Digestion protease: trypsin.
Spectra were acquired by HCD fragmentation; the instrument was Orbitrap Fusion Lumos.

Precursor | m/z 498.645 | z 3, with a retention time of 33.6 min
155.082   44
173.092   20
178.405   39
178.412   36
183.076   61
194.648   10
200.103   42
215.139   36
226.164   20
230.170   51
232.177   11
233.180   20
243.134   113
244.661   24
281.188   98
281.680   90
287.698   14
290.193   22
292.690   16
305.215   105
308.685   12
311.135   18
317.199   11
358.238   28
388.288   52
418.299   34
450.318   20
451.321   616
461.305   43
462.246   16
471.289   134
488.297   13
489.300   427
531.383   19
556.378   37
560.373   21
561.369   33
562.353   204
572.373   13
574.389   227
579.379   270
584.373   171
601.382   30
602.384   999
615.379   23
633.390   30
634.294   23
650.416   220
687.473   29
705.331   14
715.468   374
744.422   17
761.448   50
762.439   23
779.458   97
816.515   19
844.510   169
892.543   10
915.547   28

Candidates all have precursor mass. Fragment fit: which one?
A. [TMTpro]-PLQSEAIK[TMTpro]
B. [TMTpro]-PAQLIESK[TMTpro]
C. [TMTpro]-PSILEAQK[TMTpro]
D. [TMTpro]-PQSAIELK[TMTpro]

Answer: C ([TMTpro]-PSILEAQK[TMTpro]). Compare the matched b and y ions: 2 for A, 2 for B, 12 for C and 2 for D.

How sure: confident, 99%
Explained peaks:
200.103 internal-AQ
215.139 internal-LE-CO
226.164 y1++
243.134 internal-LE
281.680 y2-NH3++
290.193 y2++
305.215 cleaved tag
317.199 y3-NH3++
451.321 y1
461.305 a2
471.289 b2-H2O
489.300 b2
561.369 y2-H2O
562.353 y2-NH3
574.389 a3
579.379 y2
584.373 b3-H2O
602.384 b3
633.390 y3-NH3
650.416 y3
687.473 a4
715.468 b4
761.448 y4-H2O
762.439 y4-NH3
779.458 y4
816.515 a5
844.510 b5
892.543 y5
915.547 b6